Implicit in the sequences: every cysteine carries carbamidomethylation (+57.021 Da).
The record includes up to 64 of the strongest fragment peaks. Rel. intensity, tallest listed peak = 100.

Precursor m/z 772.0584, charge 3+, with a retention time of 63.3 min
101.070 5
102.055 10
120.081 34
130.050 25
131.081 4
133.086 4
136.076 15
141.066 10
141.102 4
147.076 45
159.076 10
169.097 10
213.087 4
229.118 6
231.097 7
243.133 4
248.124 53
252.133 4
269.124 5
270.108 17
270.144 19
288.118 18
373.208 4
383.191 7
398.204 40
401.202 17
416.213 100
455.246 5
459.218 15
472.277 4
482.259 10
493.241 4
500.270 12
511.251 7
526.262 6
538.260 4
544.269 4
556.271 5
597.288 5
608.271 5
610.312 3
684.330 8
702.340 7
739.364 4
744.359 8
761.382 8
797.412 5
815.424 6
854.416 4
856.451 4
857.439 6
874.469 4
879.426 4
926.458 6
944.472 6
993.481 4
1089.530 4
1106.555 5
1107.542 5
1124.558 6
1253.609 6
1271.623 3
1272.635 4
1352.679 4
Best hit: GTELVNFLSYFVELGTQPATQ (high, 99%)
Formula: C106H160N24O34; Theoretical neutral mass: 2313.1529 Da; Error: +0.2 ppm; Backbone bonds with an ion: 15 of 20; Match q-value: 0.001; Measured neutral mass: 2313.153 Da; Order not shown by the fragments: G1-T2, N6-F7, S9-Y10, G15-T16, P18-A19
Fragment assignments: imm(Q) = 101.070; imm(E) = 102.055; imm(F) = 120.081; y1-NH3 = 130.050; a2 = 131.081; imm(Y) = 136.076; b2-H2O = 141.066; internal-PA-CO = 141.102; y1 = 147.076; b2 = 159.076; internal-PA = 169.097; internal-VE = 229.118; y2-NH3 = 231.097; internal-EL = 243.133; y2 = 248.124; internal-PAT-H2O = 252.133; b3-H2O = 270.108; internal-PAT = 270.144; b3 = 288.118; a4 = 373.208; b4-H2O = 383.191; y4-H2O = 398.204; b4 = 401.202; y4 = 416.213; a5 = 472.277; b5-H2O = 482.259; b5 = 500.270; internal-FLSY = 511.251; y5-H2O = 526.262; y5 = 544.269; b6-NH3 = 597.288; y7-H2O = 684.330; y7 = 702.340; b7-NH3 = 744.359; b7 = 761.382; y8-H2O = 797.412; y8 = 815.424; b8-H2O = 856.451; b8-NH3 = 857.439; b8 = 874.469; y9-H2O = 926.458; y9 = 944.472; b10-H2O = 1106.555; b10-NH3 = 1107.542; b10 = 1124.558; b11-H2O = 1253.609; b11 = 1271.623; b11 isotope = 1272.635; b12-H2O = 1352.679

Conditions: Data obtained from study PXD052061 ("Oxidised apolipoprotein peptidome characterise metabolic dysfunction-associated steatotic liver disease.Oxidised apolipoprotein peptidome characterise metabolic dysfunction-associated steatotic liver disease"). The sample was taken from Homo sapiens. The sample: material: serum. No digest: the peptides were measured without adding a protease. Tandem mass spectra were obtained on Q Exactive.